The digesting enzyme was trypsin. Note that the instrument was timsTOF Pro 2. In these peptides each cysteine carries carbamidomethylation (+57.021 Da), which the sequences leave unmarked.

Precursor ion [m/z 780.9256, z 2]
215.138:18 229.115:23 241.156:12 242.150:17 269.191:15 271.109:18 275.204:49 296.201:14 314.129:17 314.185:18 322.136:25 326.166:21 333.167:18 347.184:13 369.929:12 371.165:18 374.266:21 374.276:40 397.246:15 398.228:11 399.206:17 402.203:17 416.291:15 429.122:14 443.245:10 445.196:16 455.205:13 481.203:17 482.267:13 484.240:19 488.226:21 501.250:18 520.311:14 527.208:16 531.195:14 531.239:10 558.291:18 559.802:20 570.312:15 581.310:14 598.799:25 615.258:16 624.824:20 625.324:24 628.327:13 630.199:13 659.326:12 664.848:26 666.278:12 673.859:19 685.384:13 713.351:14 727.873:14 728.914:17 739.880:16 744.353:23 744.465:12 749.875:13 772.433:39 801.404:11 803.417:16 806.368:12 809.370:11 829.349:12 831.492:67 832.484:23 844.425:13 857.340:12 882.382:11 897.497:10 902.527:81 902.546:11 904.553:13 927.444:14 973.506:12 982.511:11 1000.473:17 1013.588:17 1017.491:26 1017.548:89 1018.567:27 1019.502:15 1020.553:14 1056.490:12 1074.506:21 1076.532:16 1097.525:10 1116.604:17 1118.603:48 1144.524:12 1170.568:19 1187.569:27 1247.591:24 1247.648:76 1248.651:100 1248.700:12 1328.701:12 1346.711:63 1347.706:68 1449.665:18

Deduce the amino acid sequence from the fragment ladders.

In neutral form, the 2+ precursor at m/z 780.9256 has a mass of 1559.837 Da.

y series | from C-terminus | start H2O + H+ (19.018):
y2 275.204: +256.186 = a gap consistent with K + K
y3 374.276: +99.072 = V
y? 744.465: +370.189 = an open gap
y? 831.492: +87.027 = S
y? 902.527: +71.035 = A
y? 1017.548: +115.021 = D
y? 1118.603: +101.055 = T
y? 1247.648: +129.045 = E
y? 1346.711: +99.063 = V
The gap from the last y ion to the whole peptide (MH+) is 214.13, which corresponds to possibly L/I + T

b series, N-terminal end first, starting from the mass of a proton (1.007):
b2 215.138: +214.131 = possibly L/I + T
b4 443.245: +228.107 = possibly D + L/I, or E + V, or M + P
b6 659.326: +216.081 = possibly D + T, or E + S
b? 1074.506: +415.180 = an open gap

Given the precursor mass, the b ion at 1074.506 and the y ion at 744.465 break bonds that are 257.12 apart: possibly A + W, or E + K, or E + Q
Given the precursor mass, the b ion at 1074.506 and the y ion at 374.276 break bonds that are 113.07 apart: L/I

These singly charged ions give only part of the sequence: [214.131]VETDAS[257.12]LV[256.186]. Read L as L or I.

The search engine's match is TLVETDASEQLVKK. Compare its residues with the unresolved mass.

214.131 Da is TL, whose residues add up to 214.132.
257.12 Da is EQ, whose residues add up to 257.101.
256.186 Da is KK, whose residues add up to 256.190.
Calculated mass 1559.841 Da; observed 1559.837 Da.

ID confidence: 99%
Identified fragments:
m/z 215.138: b2
m/z 275.204: y2
m/z 296.201: b3-18
m/z 374.276: y3
m/z 443.245: b4
m/z 559.802: y10^2
m/z 659.326: b6
m/z 664.848: y12-18^2
m/z 673.859: y12^2
m/z 744.465: y6
m/z 831.492: y7
m/z 902.527: y8
m/z 1017.548: y9
m/z 1056.490: b10-18
m/z 1074.506: b10
m/z 1118.603: y10
m/z 1170.568: b11-17
m/z 1187.569: b11
m/z 1247.648: y11
m/z 1248.651: y11 M+1
m/z 1328.701: y12-18
m/z 1346.711: y12
m/z 1347.706: y12 M+1